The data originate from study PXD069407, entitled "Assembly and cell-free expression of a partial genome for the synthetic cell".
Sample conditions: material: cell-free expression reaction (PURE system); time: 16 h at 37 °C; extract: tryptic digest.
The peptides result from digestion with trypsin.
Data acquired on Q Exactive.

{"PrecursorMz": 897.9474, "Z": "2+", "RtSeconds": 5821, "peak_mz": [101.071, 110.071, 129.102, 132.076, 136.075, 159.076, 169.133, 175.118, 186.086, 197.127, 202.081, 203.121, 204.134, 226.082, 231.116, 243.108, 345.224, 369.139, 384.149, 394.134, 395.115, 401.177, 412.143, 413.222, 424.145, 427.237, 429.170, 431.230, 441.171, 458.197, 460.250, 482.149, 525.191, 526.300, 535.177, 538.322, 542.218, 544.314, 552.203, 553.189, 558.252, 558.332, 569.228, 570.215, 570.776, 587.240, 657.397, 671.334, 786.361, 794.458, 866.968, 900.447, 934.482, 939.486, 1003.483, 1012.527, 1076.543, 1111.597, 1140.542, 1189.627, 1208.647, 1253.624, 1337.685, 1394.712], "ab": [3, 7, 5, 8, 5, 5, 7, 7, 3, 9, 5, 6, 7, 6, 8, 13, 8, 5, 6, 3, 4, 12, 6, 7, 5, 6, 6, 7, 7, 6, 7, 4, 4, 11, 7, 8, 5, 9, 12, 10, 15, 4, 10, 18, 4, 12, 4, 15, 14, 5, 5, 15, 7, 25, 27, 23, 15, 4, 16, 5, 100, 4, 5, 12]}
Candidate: ASNQGEPVILDIN(-17.03)ADAGK - 0.70; or something else - 0.30
Neutral mass: 1793.880 Da
Identified fragments: y12 (1208.647), y10 (1012.527), b6-NH3 (570.215), y6 (558.252), y7 (671.334), y8 (786.361), internal-NQ (243.108), b4 (401.177), y14 (1394.712), b6 (587.240), b6-H2O (569.228), internal-PV (197.127), internal-PVILD (538.322), y2 (204.134), b5-NH3 (441.171), internal-PV-CO (169.133), b5 (458.197), internal-NQGE (429.170), b4-NH3 (384.149), y1-H2O (129.102), b2 (159.076), internal-SN (202.081), y13 (1337.685), y11 (1111.597), imm Q (101.071), internal-QG (186.086)